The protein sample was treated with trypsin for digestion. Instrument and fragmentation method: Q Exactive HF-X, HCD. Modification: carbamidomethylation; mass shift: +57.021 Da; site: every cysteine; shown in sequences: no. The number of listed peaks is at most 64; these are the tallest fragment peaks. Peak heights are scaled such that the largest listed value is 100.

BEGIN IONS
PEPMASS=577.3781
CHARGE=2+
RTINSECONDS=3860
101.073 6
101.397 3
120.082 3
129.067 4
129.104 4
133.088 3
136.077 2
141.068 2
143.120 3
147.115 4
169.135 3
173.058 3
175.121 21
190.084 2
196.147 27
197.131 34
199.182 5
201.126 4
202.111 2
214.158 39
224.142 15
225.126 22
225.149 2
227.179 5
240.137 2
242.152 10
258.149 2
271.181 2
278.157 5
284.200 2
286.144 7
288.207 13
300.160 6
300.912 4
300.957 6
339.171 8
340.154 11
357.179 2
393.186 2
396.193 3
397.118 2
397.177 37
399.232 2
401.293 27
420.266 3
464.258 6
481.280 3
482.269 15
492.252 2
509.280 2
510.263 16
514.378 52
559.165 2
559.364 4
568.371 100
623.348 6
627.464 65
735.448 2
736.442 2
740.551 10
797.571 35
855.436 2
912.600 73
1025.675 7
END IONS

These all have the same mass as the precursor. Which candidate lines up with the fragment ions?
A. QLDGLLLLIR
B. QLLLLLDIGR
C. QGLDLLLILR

The peptide is QLDGLLLLIR (A).

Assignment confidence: secure, 99%
Interpreted peaks: 175.121 y1 +R; 288.207 y2 +I; 401.293 y3 +L; 514.378 y4 +L; 627.464 y5 +L; 740.551 y6 +L; 797.571 y7 +G; 912.600 y8 +D; 242.152 b2 +QL; 357.179 b3 +D; 271.181 y2-NH3; 224.142 b2-H2O; 225.126 b2-NH3; 339.171 b3-H2O; 340.154 b3-NH3; 396.193 b4-H2O; 397.177 b4-NH3; 509.280 b5-H2O; 510.263 b5-NH3; 623.348 b6-NH3; 735.448 b7-H2O; 101.073 a1; 214.158 a2; 568.371 precursor-H2O++; 173.058 internal-DG; 199.182 internal-LL-CO; 227.179 internal-LL; 284.200 internal-GLL; 286.144 internal-LDG; 399.232 internal-LDGL